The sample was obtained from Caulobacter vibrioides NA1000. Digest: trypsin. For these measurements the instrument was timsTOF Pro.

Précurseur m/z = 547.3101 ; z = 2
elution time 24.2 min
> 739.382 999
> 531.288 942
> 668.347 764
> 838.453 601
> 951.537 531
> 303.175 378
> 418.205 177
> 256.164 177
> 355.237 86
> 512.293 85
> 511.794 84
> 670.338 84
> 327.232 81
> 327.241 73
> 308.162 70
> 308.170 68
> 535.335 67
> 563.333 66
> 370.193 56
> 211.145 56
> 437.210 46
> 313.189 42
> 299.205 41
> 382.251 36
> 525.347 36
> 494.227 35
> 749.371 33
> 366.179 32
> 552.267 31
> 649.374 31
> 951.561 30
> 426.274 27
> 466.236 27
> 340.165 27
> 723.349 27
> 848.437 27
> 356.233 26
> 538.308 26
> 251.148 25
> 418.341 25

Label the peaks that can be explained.
739.382 y7, 531.288 y5, 668.347 y6, 838.453 y8, 951.537 y9, 303.175 y3, 418.205 y4, 256.164 b3, 355.237 b4, 512.293 y10^2+ isotope, 511.794 y10^2+, 327.241 a4, 308.170 internal-VAH, 535.335 a6, 563.333 b6, 370.193 y7^2+, 366.179 internal-HLD, 426.274 b5, 538.308 parent-H2O^2+, 251.148 internal-HL

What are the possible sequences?
AALVAHLDGAR
Confidence: 0.99

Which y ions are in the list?
y3, y4, y5, y6, y7, y8, y9 and y10.

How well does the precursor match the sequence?
The computed m/z is 547.3093; the error is therefore +1.5 ppm.

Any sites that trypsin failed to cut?
Count: 0.